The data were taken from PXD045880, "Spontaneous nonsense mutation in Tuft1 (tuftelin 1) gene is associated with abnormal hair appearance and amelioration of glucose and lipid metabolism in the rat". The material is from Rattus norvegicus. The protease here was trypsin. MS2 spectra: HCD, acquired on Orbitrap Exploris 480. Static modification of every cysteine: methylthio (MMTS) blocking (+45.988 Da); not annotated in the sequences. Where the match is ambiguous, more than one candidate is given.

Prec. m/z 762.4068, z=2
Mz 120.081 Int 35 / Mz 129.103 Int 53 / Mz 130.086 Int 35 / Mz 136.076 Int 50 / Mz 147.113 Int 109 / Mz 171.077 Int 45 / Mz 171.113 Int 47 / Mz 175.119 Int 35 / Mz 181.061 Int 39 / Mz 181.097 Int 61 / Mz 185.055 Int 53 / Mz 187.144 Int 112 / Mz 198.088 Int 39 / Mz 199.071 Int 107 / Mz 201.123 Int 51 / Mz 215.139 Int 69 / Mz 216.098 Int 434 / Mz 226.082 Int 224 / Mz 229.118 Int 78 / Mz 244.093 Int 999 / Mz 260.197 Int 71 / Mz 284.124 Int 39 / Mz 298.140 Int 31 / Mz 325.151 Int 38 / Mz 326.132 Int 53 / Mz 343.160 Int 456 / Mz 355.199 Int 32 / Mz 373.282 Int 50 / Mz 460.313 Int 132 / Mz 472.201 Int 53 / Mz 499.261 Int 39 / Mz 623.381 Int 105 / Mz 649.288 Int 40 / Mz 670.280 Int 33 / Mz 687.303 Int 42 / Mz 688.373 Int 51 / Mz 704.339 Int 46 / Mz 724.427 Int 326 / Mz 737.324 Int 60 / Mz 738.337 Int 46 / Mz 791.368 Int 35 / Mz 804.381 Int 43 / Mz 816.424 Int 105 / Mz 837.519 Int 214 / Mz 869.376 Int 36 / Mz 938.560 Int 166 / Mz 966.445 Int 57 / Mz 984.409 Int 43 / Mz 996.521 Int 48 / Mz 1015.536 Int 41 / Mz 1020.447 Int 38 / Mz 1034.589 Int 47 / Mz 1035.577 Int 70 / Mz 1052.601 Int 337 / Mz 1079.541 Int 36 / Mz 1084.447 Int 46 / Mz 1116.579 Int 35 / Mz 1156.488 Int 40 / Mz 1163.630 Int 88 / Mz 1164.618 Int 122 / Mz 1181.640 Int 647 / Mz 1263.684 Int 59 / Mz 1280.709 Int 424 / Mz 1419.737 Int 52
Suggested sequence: NEVENTITYSLLK
Est. probability: 99%
Elemental formula: C67H110N16O24
Monoisotopic mass: 1522.7879 Da
Precursor mass error: +7.3 ppm
Bond coverage: 11 of 12
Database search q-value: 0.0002
Measured neutral mass: 1522.799 Da
Residues whose order the peaks leave open: N1-E2
Fragment assignments: 129.103 y1-18, 130.086 y1-17, 136.076 imm Y, 147.113 y1, 187.144 int. TI-28, 201.123 int. SL, 215.139 int. TI, 216.098 a2, 226.082 b2-18, 229.118 int. EV, 244.093 b2, 260.197 y2, 325.151 b3-18, 326.132 b3-17, 343.160 b3, 373.282 y3, 460.313 y4, 472.201 b4, 623.381 y5, 670.280 b6-17, 687.303 b6, 724.427 y6, 837.519 y7, 938.560 y8, 1034.589 y9-18, 1035.577 y9-17, 1052.601 y9, 1163.630 y10-18, 1164.618 y10-17, 1181.640 y10, 1263.684 y11-17, 1280.709 y11